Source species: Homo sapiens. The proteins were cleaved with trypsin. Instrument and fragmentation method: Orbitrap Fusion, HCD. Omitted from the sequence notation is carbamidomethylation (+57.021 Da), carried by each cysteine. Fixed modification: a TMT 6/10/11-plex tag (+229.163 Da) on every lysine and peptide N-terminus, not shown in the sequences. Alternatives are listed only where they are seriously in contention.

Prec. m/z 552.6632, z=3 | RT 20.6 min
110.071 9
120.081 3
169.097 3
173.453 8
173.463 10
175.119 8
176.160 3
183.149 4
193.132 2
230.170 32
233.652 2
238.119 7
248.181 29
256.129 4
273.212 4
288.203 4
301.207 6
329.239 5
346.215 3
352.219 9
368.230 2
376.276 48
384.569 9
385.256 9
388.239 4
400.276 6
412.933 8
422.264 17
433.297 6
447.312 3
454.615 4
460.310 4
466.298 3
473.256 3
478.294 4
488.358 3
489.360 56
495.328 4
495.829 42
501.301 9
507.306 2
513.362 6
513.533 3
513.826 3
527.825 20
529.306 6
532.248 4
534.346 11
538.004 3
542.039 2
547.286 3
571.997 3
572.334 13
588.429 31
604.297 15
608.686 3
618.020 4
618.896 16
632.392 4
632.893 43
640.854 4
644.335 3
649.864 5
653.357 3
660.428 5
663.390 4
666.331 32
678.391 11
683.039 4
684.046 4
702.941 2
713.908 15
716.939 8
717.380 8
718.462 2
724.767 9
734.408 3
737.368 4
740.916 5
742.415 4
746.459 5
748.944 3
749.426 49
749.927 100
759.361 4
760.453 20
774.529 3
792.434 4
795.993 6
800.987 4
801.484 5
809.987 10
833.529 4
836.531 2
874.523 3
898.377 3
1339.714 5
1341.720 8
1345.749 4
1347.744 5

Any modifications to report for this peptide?
No.

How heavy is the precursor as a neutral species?
Applying (m/z − 1.00728) × 3 yields 1654.968 Da.

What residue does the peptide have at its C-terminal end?
Lysine, K.

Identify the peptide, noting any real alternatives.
{"ASYDAWKK": "good, 95%"}

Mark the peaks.
376.276 is y1; 460.310 is y3++; 495.829 is y4++; 678.391 is y7++; 301.207 is b1; 388.239 is b2; 666.331 is b4; 737.368 is b5; 640.854 is b7++; 273.212 is a1; 230.170 is tag ion

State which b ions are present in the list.
b1, b2, b4, b5 and b7.